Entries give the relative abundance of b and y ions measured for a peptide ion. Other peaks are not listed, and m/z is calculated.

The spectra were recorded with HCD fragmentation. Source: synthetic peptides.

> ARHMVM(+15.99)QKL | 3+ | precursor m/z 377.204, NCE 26
870.407		70 (b7)
765.400		70 (y6)
742.349		151 (b6)
634.359		139 (y5)
595.313		302 (b5)
535.291		325 (y4)
499.755		70 (b8^2)
496.245		593 (b4)
435.707		151 (b7^2)
371.678		256 (b6^2)
365.204		999 (b3)
298.160		221 (b5^2)
260.197		139 (y2)
248.626		256 (b4^2)
228.146		186 (b2)
183.106		128 (b3^2)
132.102		244 (y1)

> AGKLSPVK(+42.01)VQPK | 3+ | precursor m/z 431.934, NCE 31
837.519		50 (y7)
740.466		80 (y6)
653.398		140 (b7)
641.398		959 (y5)
554.330		70 (b6)
471.293		410 (y4)
457.277		749 (b5)
419.263		50 (y7^2)
372.224		90 (y3)
277.668		250 (b6^2)
244.166		999 (y2)
147.113		220 (y1)

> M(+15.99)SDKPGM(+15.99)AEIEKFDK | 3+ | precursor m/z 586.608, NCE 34
1280.619		150 (y11)
1183.566		70 (y10)
908.472		200 (y7)
850.343		30 (b8)
805.890		200 (y14^2)
779.430		609 (y6)
762.374		170 (y13^2)
704.861		200 (y12^2)
675.307		40 (b12^2)
666.346		569 (y5)
640.813		999 (y11^2)
592.287		130 (y10^2)
563.776		50 (y9^2)
537.303		390 (y4)
490.258		90 (y8^2)
490.197		60 (b9^2)
478.197		40 (b4)
454.740		30 (y7^2)
425.675		80 (b8^2)
409.208		519 (y3)
390.219		130 (y6^2)
390.157		80 (b7^2)
350.102		110 (b3)
333.676		20 (y5^2)
269.155		30 (y4^2)
262.140		400 (y2)
235.075		210 (b2)
147.113		529 (y1)

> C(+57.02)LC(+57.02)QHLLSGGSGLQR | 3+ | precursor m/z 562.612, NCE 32
1124.617		60 (y11)
987.558		160 (y10)
925.438		30 (b7)
874.474		559 (y9)
812.354		210 (b6)
763.399		170 (y14^2)
761.390		999 (y8)
706.857		420 (y13^2)
699.270		260 (b5)
674.358		470 (y7)
617.337		170 (y6)
562.812		180 (y11^2)
560.315		120 (y5)
473.283		140 (y4)
463.223		20 (b7^2)
434.153		70 (b3)
406.681		200 (b6^2)
350.139		300 (b5^2)
303.178		60 (y2)
274.122		120 (b2)
175.119		90 (y1)

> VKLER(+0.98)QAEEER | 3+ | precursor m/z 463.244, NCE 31
918.428		10 (y7)
761.342		210 (y6)
755.441		30 (b6)
644.828		110 (y10^2)
633.284		969 (y5)
627.382		130 (b5)
580.781		150 (y9^2)
562.247		999 (y4)
524.239		10 (y8^2)
470.297		110 (b4)
459.717		10 (y7^2)
433.204		729 (y3)
381.175		10 (y6^2)
341.255		70 (b3)
317.146		20 (y5^2)
314.195		160 (b5^2)
304.162		490 (y2)
228.171		160 (b2)
175.119		300 (y1)

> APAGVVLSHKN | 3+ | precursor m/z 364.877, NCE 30
924.526		100 (y9)
853.489		150 (y8)
697.399		500 (y6)
598.331		809 (y5)
511.293		120 (y10^2)
495.293		60 (b6)
485.247		999 (y4)
462.767		330 (y9^2)
427.248		180 (y8^2)
398.737		100 (y7^2)
398.215		390 (y3)
349.203		180 (y6^2)
299.669		110 (y5^2)
297.156		120 (b4)
261.156		519 (y2)
243.127		100 (y4^2)
240.134		40 (b3)
169.097		490 (b2)
133.061		190 (y1)

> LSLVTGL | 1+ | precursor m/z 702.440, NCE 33
571.345		42 (b6)
514.324		62 (b5)
413.276		250 (b4)
389.239		166 (y4)
314.207		687 (b3)
290.171		395 (y3)
201.123		999 (b2)
189.123		187 (y2)
132.102		62 (y1)

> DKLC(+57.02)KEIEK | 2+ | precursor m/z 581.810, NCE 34
1016.508		260 (b8)
919.492		999 (y7)
887.466		190 (b7)
806.408		649 (y6)
774.381		230 (b6)
646.377		200 (y5)
645.339		100 (b5)
524.297		729 (y8^2)
518.282		170 (y4)
517.244		80 (b4)
460.250		140 (y7^2)
389.239		160 (y3)
357.213		220 (b3)
276.155		210 (y2)
244.129		500 (b2)
147.113		769 (y1)

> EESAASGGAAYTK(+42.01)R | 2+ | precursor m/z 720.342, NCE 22
1265.564		20 (b13)
1181.591		110 (y12)
1094.559		90 (y11)
1023.522		380 (y10)
994.411		70 (b11)
952.485		999 (y9)
865.453		769 (y8)
831.348		110 (b10)
808.431		330 (y7)
760.311		130 (b9)
751.410		180 (y6)
689.274		50 (b8)
680.373		460 (y5)
655.820		10 (y13^2)
632.252		70 (b7)
609.336		400 (y4)
591.299		300 (y12^2)
575.231		160 (b6)
547.783		50 (y11^2)
512.265		70 (y10^2)
488.199		300 (b5)
476.746		20 (y9^2)
446.272		340 (y3)
417.162		140 (b4)
346.124		100 (b3)
345.224		90 (y2)
259.092		140 (b2)
175.119		90 (y1)

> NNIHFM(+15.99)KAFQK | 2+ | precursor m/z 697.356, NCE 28
1247.599		60 (b10)
1119.540		280 (b9)
1052.535		759 (y8)
972.472		130 (b8)
915.476		529 (y7)
901.435		70 (b7)
773.340		140 (b6)
768.407		190 (y6)
640.334		170 (y10^2)
626.305		190 (b5)
624.303		320 (b10^2)
621.372		130 (y5)
583.313		370 (y9^2)
560.274		180 (b9^2)
526.771		549 (y8^2)
493.277		210 (y4)
479.236		410 (b4)
422.240		300 (y3)
342.177		490 (b3)
275.171		240 (y2)
229.093		999 (b2)
147.113		270 (y1)

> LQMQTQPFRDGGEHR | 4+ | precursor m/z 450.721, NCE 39
714.342		140 (y12^2)
670.290		170 (y6)
650.313		270 (y11^2)
599.789		60 (y10^2)
555.263		300 (y5)
535.760		999 (y9^2)
501.249		40 (b4)
498.242		20 (y4)
487.234		180 (y8^2)
441.220		40 (y3)
413.699		80 (y7^2)
373.190		100 (b3)
357.509		50 (y9^3)
312.178		659 (y2)
242.150		559 (b2)
175.119		819 (y1)
156.593		10 (y2^2)

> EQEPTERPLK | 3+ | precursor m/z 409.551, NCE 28
840.494		20 (y7)
743.441		140 (y6)
642.393		70 (y5)
513.351		50 (y4)
485.272		60 (y8^2)
420.751		999 (y7^2)
372.224		130 (y6^2)
357.250		30 (y3)
321.700		30 (y5^2)
258.108		20 (b2)
257.179		20 (y4^2)
147.113		90 (y1)

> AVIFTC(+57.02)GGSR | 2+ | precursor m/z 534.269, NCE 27
897.425		500 (y8)
784.341		999 (y7)
637.272		749 (y6)
536.225		260 (y5)
532.313		20 (b5)
498.750		10 (y9^2)
449.216		290 (y8^2)
431.265		30 (b4)
392.674		100 (y7^2)
376.194		100 (y4)
319.172		10 (y3)
319.140		50 (y6^2)
284.197		330 (b3)
175.119		10 (y1)
171.113		509 (b2)

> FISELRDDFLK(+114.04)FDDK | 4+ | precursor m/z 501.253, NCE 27
1236.626		10 (b10)
1123.542		100 (b9)
976.473		390 (b8)
879.457		110 (y6)
871.423		290 (y13^2)
870.933		20 (b13^2)
861.446		10 (b7)
827.907		120 (y12^2)
766.373		639 (y5)
763.386		240 (y11^2)
706.844		50 (y10^2)
618.979		110 (y14^3)
618.817		20 (b10^2)
581.285		839 (y13^3)
580.958		90 (b13^3)
562.275		579 (b9^2)
552.274		10 (y12^3)
524.235		999 (y4)
513.766		90 (y7^2)
509.260		30 (y11^3)
493.593		30 (b11^3)
488.740		120 (b8^2)
477.234		10 (b4)
440.232		130 (y6^2)
383.690		200 (y5^2)
377.167		240 (y3)
348.192		20 (b3)
262.621		20 (y4^2)
262.140		599 (y2)
261.160		420 (b2)
189.087		90 (y3^2)
147.113		140 (y1)